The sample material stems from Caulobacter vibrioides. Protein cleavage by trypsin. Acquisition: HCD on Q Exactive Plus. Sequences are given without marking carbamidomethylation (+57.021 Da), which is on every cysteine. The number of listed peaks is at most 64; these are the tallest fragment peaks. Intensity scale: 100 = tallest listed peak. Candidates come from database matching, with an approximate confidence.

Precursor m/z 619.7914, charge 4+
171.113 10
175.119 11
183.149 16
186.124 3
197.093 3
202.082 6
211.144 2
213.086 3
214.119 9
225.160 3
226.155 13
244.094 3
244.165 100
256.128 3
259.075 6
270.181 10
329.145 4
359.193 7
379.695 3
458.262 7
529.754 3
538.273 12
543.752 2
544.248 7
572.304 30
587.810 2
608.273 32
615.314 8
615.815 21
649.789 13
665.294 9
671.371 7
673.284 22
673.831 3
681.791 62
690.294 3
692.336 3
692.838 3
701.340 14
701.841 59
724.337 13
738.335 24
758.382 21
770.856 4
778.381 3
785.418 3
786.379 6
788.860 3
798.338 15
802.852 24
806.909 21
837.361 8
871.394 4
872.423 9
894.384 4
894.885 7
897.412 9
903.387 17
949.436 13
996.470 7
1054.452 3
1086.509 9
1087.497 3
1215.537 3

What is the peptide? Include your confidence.
TREGNDLYHEM[Oxidation]IESNVNVDPK, firm, 99%

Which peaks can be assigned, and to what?
244.165 [y2 +PK], 359.193 [y3 +D], 458.262 [y4 +V], 572.304 [y5 +N], 671.371 [y6 +V], 785.418 [y7 +N], 673.284 [b6], 786.379 [b7 +L], 949.436 [b8 +Y], 1086.509 [b9 +H], 543.752 [b9 2+], 1215.537 [b10 +E], 608.273 [b10 2+], 681.791 [b11 2+ +M[Oxidation]], 738.335 [b12 2+ +I], 802.852 [b13 2+ +E], 903.387 [b15 2+ +SN], 226.155 [y2-H2O], 837.361 [b14-H2O 2+], 894.384 [b15-H2O 2+], 894.885 [b15-NH3 2+], 758.382 [a7], 186.124 [internal NV-CO], 202.082 [internal SN], 213.086 [internal DP], 214.119 [internal NV], 329.145 [internal NVD]